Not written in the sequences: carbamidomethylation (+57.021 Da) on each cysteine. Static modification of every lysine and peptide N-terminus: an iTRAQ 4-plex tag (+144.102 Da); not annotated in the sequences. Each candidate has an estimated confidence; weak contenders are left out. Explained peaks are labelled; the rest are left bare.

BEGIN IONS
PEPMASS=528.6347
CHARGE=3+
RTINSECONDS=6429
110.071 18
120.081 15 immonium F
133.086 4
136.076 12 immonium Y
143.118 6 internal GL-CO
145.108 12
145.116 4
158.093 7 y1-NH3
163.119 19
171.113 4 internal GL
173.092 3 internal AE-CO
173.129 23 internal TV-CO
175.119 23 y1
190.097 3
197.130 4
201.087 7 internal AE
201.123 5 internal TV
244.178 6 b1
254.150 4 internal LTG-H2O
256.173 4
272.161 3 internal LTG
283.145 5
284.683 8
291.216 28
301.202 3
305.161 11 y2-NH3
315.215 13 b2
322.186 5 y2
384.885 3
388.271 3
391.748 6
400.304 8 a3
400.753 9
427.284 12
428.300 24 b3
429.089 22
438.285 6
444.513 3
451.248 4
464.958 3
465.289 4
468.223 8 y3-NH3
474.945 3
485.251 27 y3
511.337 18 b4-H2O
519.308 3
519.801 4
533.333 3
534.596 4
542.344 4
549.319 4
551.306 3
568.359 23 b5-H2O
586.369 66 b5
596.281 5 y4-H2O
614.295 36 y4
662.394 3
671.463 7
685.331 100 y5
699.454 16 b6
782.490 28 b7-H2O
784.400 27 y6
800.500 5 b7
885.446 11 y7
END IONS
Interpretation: VALTGLTVAEYFR - 99%
Mods: only the fixed ones
Chemical formula: C71[13C]3H118N17[15N]O20
Theoretical neutral mass: 1582.8841 Da
Precursor mass error: -1.1 ppm
From protein: ATP synthase F(1) complex subunit beta, mitochondrial (ATP5F1B, P06576)
Species: Homo sapiens
Measured neutral mass: 1582.882 Da

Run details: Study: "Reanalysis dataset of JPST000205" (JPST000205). The sample is from Homo sapiens. Sample details: strain: HCT116; material: cells; health: colorectal cancer; itraq mix: metastatic clone (116, 117) vs non-metastatic parent clone (114, 115). Protease used: trypsin. The instrument was LTQ Orbitrap Velos.